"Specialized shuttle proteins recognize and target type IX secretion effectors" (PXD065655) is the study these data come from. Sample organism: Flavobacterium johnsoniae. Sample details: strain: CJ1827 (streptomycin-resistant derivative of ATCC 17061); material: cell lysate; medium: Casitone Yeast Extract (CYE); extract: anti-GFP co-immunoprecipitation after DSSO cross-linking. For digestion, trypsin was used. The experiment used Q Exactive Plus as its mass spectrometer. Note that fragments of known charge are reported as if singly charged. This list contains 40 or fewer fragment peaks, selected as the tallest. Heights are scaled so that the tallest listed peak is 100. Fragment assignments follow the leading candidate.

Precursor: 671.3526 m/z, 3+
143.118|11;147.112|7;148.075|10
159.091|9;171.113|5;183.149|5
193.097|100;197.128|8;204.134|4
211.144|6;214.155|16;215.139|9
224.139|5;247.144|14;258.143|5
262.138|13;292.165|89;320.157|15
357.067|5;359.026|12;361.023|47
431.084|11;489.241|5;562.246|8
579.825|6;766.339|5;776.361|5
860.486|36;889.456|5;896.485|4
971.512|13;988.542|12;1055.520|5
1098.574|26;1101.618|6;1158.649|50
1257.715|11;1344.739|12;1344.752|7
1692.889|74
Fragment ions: 147.112 = y1, 262.138 = y2, 860.486 = y8, 988.542 = y9, 1101.618 = y10, 1158.649 = y11, 579.825 = y11^2, 1257.715 = y12, 1344.752 = y13, 1692.889 = y17, 896.485 = y18^2, 320.157 = b2, 971.512 = y9-17, 193.097 = a1, 292.165 = a2, 143.118 = internal GL-28, 171.113 = internal GL
Candidate: (+57.02)-YVGSGFSVGLQGSVNKIDK
ID confidence: 85%
Modifications: carbamidomethylation on the N-terminus
Theoretical neutral mass: 2011.0375 Da
Bond coverage: 10 of 18
Residues whose order the peaks leave open: G3-F6, G12-I17